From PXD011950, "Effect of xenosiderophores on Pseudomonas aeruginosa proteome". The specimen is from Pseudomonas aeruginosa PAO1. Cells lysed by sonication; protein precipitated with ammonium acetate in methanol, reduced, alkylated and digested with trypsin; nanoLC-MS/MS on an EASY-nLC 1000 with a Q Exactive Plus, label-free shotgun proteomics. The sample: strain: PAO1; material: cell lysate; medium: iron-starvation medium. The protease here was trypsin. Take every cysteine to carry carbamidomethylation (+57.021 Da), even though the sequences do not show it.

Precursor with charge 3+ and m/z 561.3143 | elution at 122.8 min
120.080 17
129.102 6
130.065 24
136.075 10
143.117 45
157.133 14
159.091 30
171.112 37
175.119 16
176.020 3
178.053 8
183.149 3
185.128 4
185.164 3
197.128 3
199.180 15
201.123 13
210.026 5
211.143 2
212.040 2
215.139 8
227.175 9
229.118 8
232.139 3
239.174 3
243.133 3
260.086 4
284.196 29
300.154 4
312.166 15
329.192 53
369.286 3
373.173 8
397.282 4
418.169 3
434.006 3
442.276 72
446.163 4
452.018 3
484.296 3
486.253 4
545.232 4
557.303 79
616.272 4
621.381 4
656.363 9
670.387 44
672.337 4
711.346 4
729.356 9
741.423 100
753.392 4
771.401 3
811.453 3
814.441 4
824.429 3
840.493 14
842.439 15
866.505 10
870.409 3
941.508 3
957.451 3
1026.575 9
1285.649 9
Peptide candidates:
#1 AVLLSGDWVALDLPGR [99%]
Monoisotopic mass: 1680.9199 Da
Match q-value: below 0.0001
Protein match: Pyochelin synthetase PchE (pchE, G3XCV2)
Measured neutral mass: 1680.921 Da
Order not shown by the fragments: A1-V2, S5-D7
Fragment matches:
* 175.119 = y1
* 232.139 = y2
* 329.192 = y3
* 442.276 = y4
* 557.303 = y5
* 670.387 = y6
* 741.423 = y7
* 840.493 = y8
* 1026.575 = y9
* 1285.649 = y12
* 171.112 = b2
* 284.196 = b3
* 397.282 = b4
* 656.363 = b7
* 842.439 = b8
* 941.508 = b9
* 312.166 = y3-NH3
* 824.429 = b8-H2O
* 143.117 = a2
* 369.286 = a4
* 814.441 = a8
* 157.133 = AL-CO internal
* 183.149 = LP-CO internal
* 185.128 = AL internal
* 199.180 = LL-CO internal
* 201.123 = LS internal
* 211.143 = LP internal
* 227.175 = LL internal
* 229.118 = LD internal
* 260.086 = SGD internal
* 300.154 = ALD internal
* 373.173 = LSGD internal
* 446.163 = SGDW internal
* 159.091 = immonium W